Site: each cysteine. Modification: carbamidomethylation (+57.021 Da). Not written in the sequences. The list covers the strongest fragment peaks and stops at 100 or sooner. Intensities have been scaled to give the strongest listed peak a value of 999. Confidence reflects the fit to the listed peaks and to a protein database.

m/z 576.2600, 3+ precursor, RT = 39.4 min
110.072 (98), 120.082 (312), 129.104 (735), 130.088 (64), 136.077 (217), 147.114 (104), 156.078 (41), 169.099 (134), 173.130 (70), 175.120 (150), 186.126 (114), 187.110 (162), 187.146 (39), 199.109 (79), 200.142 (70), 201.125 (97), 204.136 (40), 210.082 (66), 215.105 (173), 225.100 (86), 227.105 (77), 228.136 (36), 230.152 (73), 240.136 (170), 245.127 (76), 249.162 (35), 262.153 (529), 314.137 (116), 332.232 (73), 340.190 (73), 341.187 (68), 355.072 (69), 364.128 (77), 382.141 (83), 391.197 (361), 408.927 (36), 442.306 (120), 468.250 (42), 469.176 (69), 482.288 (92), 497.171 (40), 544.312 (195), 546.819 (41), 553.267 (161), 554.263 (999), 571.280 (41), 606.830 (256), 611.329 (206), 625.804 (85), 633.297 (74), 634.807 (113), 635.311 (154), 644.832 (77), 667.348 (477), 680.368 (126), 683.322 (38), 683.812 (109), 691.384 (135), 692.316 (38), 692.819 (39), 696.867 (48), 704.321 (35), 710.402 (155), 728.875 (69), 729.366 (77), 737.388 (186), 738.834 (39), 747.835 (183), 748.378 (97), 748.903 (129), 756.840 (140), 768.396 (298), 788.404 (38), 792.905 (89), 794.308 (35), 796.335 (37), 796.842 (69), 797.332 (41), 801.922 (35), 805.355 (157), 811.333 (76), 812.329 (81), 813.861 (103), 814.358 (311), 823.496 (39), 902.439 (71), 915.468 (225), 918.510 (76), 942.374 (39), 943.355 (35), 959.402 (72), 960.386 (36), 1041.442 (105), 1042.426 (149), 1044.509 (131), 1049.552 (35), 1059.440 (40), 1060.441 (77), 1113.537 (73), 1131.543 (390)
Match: VDEN(+0.98)HSEFTLYESR
Confidence: confident, 99%
Modifications: deamidation on N4 | Precursor mass error: +5.8 ppm | Protein: AT-rich interactive domain-containing protein 1A (ARID1A, O14497) | Position in protein: 2244-2257 | Species: Homo sapiens | Measured neutral mass: 1725.758 Da | Order taken from the database: none
Ions assigned: immonium H = 110.072, immonium F = 120.082, immonium Y = 136.077, y1 = 175.120, a2 = 187.110, b2 = 215.105, internal HS = 225.100, y2-NH3 = 245.127, y2 = 262.153, internal EN(+0.98)H-H2O = 364.128, internal EN(+0.98)H = 382.141, y3 = 391.197, internal EN(+0.98)HS = 469.176, internal DEN(+0.98)H = 497.171, y4 = 554.263, y10-H2O^2+ = 625.804, y10^2+ = 634.807, y10^2+ 13C = 635.311, y5 = 667.348, y11-NH3^2+ = 683.812, y11^2+ = 692.316, y11^2+ 13C = 692.819, y12-H2O^2+ = 747.835, y12^2+ = 756.840, y6 = 768.396, b7-H2O = 794.308, y13-H2O^2+ = 805.355, y13^2+ = 814.358, y7 = 915.468, b9-H2O = 1042.426, y8 = 1044.509, b9 = 1060.441, y9-H2O = 1113.537, y9 = 1131.543

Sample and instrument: Sample organism: Homo sapiens. Digest: trypsin. Peptide fragmentation: HCD.